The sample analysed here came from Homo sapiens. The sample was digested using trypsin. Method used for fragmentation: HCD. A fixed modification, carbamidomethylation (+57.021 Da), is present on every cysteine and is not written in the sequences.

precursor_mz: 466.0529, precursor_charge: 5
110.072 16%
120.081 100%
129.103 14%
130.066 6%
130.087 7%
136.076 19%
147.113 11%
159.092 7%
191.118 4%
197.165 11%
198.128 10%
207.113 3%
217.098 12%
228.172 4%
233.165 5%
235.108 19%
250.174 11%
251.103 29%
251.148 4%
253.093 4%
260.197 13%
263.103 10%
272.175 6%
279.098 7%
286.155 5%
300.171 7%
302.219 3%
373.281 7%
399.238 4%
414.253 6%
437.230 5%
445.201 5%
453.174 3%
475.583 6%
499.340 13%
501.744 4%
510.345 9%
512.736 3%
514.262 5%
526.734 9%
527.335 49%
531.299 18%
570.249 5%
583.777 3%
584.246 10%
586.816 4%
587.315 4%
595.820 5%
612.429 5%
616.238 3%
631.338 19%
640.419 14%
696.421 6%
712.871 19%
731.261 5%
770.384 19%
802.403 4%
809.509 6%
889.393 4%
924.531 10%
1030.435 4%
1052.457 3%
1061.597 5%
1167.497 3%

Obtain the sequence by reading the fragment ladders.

A precursor at m/z 466.0529 with charge 5+ means a neutral mass of 2325.228 Da.

Series: y; read from: C-terminus; start: water plus a proton (19.018):
y1 147.113: +128.095 = K
y2 260.197: +113.084 = L/I
y3 373.281: +113.084 = L/I
y4 510.345: +137.064 = H
y5 696.421: +186.076 = W
y6 809.509: +113.088 = L/I
y7 924.531: +115.022 = D
y8 1061.597: +137.066 = H
End of the y ladder to MH+: 1264.64 = a gap, not read here

The b series goes from the N-terminus, and its starting value is a proton (1.007):
b2 228.172: +227.165 = a gap that may be K + V (this step gives no order)
b3 414.253: +186.081 = W
b4 527.335: +113.082 = L/I
b5 640.419: +113.084 = L/I

Between the cleavages of b 640.419 and y 1061.597, by the precursor mass: 625.23 = a gap, not read here

Putting the steps together: (227.165 Da)WLL(625.23 Da)HDLWHLLK. This is not a full sequence. Each L may be isoleucine.

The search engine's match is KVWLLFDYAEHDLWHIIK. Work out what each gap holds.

Gap 227.165 -> KV (227.163)
Gap 625.23 -> FDYAE (625.238)
Whole peptide: calculated 2325.231 Da, measured 2325.228.

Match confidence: 99%
What each peak is:
147.113	y1
260.197	y2
373.281	y3
510.345	y4
696.421	y5
809.509	y6
924.531	y7
1061.597	y8
531.299	y8(2+)
595.820	y9(2+)
631.338	y10(2+)
712.871	y11(2+)
475.583	y11(3+)
770.384	y12(2+)
228.172	b2
414.253	b3
527.335	b4
640.419	b5
129.103	y1-H2O
130.087	y1-NH3
586.816	y9-H2O(2+)
499.340	a4
612.429	a5
207.113	YA-CO internal
235.108	YA internal
251.103	DY-CO internal
251.148	HI internal
253.093	HD internal
263.103	FD internal
272.175	WL-CO internal
279.098	DY internal
286.155	VW internal
300.171	WL internal
399.238	VWL internal
437.230	LWH internal
453.174	AEHD internal
110.072	H immonium
120.081	F immonium
136.076	Y immonium
159.092	W immonium
587.315	y9-H2O(2+) iso1